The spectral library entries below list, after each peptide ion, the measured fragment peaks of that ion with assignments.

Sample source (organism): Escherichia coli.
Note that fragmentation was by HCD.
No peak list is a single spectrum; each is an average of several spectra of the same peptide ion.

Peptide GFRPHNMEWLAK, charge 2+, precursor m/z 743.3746
110.072 340 immonium H
112.087 44 immonium R-NH3
115.087 59
120.081 470 immonium F
129.102 817 y1-H2O
130.065 308
130.086 486 y1-NH3
136.076 162
147.113 853 y1
159.092 801 immonium W
175.119 208
177.102 70 a2
183.113 42
200.139 196 y2-H2O
201.123 100 y2-NH3
215.139 224
218.150 977 y2
228.134 33
235.119 56 internal PH
272.175 77 internal WL-CO
300.171 61 internal WL
331.234 317 y3
333.203 51 a3
355.180 166 b6²⁺
361.198 397 b3
420.700 165 b7²⁺
471.225 119
485.221 845 b8²⁺
517.313 223 y4
555.752 72
556.267 167
564.264 326
578.261 683 b9²⁺
595.310 159 b5
609.244 46 internal PHNME
620.804 79
634.803 339 b10²⁺
646.355 35 y5
670.321 133 b11²⁺
709.352 102 b6
734.862 82 precursor-NH3²⁺
795.322 48 internal PHNMEW
812.397 71 a7
840.393 122 b7
941.440 161 a8
969.435 999 b8
1125.552 137 y9
1127.519 175 a9
1139.537 105
1155.515 409 b9
1240.604 378 a10
1268.599 339 b10
1311.641 169 a11
1339.636 212 b11
1357.649 85
Match probability: 0.99

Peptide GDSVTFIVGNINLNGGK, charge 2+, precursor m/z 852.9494
101.071 66
110.072 85
120.081 410 immonium F
129.102 183 y1-H2O
130.086 84 y1-NH3
136.076 92
141.102 80
143.118 146
147.113 134 y1
159.113 107
169.098 80
171.113 57
173.056 65 b2
175.119 134
183.149 69
185.165 68
187.108 71 y2-NH3
187.144 68
200.140 61
201.123 104 internal VT
221.129 152 internal TF-CO
231.113 63 internal TF-H2O
233.165 89
242.077 203 b3-H2O
249.124 271 internal TF
260.087 229 b3
261.156 237 y3
270.145 127 internal SVT-H2O
288.155 88 internal SVT
295.139 62
313.151 219
320.123 67
330.182 64
341.146 188 b4-H2O
343.125 59
358.172 81 y4-NH3
359.156 60 b4
362.208 110 internal TFI
375.199 383 y4
417.214 123
421.172 62
424.183 79
442.194 120 b5-H2O
460.204 107 b5
488.284 196 y5
510.257 58
530.297 62
571.248 114
585.300 114 y6-NH3
589.263 162 b6-H2O
602.326 410 y6
607.272 92 b6
702.345 83 b7-H2O
715.413 126 y7
720.360 65 b7
829.454 187 y8
869.446 130 y9-NH3
886.474 999 y9
968.520 123 y10-NH3
985.543 872 y10
1081.594 66 y11-NH3
1098.629 418 y11
1245.695 231 y12
1346.745 166 y13
Match probability: 0.99

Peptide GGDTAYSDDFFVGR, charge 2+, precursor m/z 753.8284
111.233 42
115.051 46 b2
120.081 57 immonium F
136.076 200 immonium Y
159.093 98
161.911 47
171.757 40
174.067 54
175.120 48 y1
201.087 50
210.749 239
216.100 47
217.083 75 internal DT
230.078 179 b3
232.141 164 y2
254.355 41
270.111 68
281.465 41
304.419 192
313.115 88 b4-H2O
331.126 188 b4
331.210 50 y3
339.131 60
367.129 53
384.153 191 b5-H2O
393.144 49
402.162 203 b5
478.272 49 y4
502.199 37
625.348 332 y5
740.370 182 y6
768.684 49
855.404 159 y7
942.434 851 y8
943.419 76
973.494 69
1105.497 999 y9
1176.536 369 y10
Match probability: 0.99

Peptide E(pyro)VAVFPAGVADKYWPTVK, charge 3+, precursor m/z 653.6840
110.070 54
120.079 297 immonium F
129.101 184 y1-H2O
130.085 71 y1-NH3
136.074 105 immonium Y
141.101 101 internal PA-CO
143.116 209
147.111 133 y1
155.079 60
169.096 125 internal PA
175.118 71
178.308 433
178.328 246
183.111 101 a2
183.147 226
201.122 60 internal TV
211.142 119
217.132 109 internal FP-CO
219.147 80
226.116 142 internal PAG
245.126 94 internal FP
246.179 104 y2
254.148 96 a3
268.163 128
282.142 293 b3
297.189 148
312.188 92
325.183 129 internal PAGV
353.214 507 a4
381.209 371 b4
444.275 376 y4
477.922 147
511.248 75 internal PAGVAD
568.804 87
630.352 148 y5
632.335 145 y11²⁺
643.335 112
667.851 165 y12²⁺
716.378 999 y13²⁺
789.911 713 y14²⁺
790.411 827 y14²⁺ M+1
793.416 106 y6
824.420 560
921.512 96 y7
925.468 333
1036.536 110 y8
1037.548 115 y8 M+1
1038.548 145 y8 M+2
1107.570 275 y9
1135.561 95
1136.571 104
1263.660 132 y11
1334.691 130 y12
Match probability: 0.99